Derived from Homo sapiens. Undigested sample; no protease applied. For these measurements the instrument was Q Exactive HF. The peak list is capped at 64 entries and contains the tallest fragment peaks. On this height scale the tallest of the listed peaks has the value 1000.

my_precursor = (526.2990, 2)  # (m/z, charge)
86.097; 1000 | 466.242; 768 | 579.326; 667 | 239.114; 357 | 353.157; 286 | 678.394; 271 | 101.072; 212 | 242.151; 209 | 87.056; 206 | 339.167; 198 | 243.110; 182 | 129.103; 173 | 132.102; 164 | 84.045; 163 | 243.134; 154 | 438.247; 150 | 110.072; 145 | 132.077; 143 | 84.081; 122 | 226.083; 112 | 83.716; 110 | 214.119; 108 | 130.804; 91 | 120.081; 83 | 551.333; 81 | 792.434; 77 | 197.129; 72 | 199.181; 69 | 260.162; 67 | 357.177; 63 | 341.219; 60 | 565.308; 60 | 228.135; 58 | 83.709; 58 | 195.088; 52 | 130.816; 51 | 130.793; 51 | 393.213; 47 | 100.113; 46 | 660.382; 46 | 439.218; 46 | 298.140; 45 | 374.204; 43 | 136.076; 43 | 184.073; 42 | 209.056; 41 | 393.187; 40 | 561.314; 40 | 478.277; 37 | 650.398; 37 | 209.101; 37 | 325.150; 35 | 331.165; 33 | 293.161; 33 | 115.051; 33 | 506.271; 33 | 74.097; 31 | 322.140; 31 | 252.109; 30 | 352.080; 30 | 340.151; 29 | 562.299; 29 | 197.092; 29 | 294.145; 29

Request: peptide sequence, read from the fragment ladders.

For the precursor at m/z 526.2990 in charge state 2+, the neutral mass is 1050.583 Da.

Starting from water plus a proton (19.018), the y series reads from the C-terminus:
y1 132.102: +113.084 = L/I
y2 260.162: +128.060 = Q
y3 374.204: +114.042 = N
The whole peptide (MH+) lies 677.39 above the last y ion, matching a gap (residues unknown)

b series, read from the N-terminus, starting from a proton (1.007):
b2 239.114: +238.107 = a gap that fits H + T (order open)
b3 353.157: +114.043 = N
b4 466.242: +113.085 = L/I
b5 579.326: +113.084 = L/I
b6 678.394: +99.068 = V
b7 792.434: +114.040 = N
Delta mass, final b ion to full peptide (MH+ minus water): 241.15 = a gap that fits L/I + Q (order open)

Together the steps give (238.107 Da)NLLVNQL, with each open stretch written as its mass. Read L as L or I.

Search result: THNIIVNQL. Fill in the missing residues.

- TH: calculated 238.107, observed 238.107
Calculated mass 1050.582 Da; observed 1050.583 Da.

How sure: confident
Annotation:
84.045 → Q-NH3 immonium
86.097 → L/I immonium
87.056 → N immonium
101.072 → Q immonium
110.072 → H immonium
132.102 → y1+
214.119 → int. VN
228.135 → int. NI
239.114 → b2+
242.151 → y2-H2O+
243.110 → int. NQ
243.134 → y2-NH3+
252.109 → int. HN
260.162 → y2+
341.219 → int. NII
353.157 → b3+
357.177 → y3-NH3+
374.204 → y3+
438.247 → a4+
466.242 → b4+
478.277 → int. HNII
551.333 → a5+
561.314 → b5-H2O+
562.299 → b5-NH3+
579.326 → b5+
650.398 → a6+
660.382 → b6-H2O+
678.394 → b6+
792.434 → b7+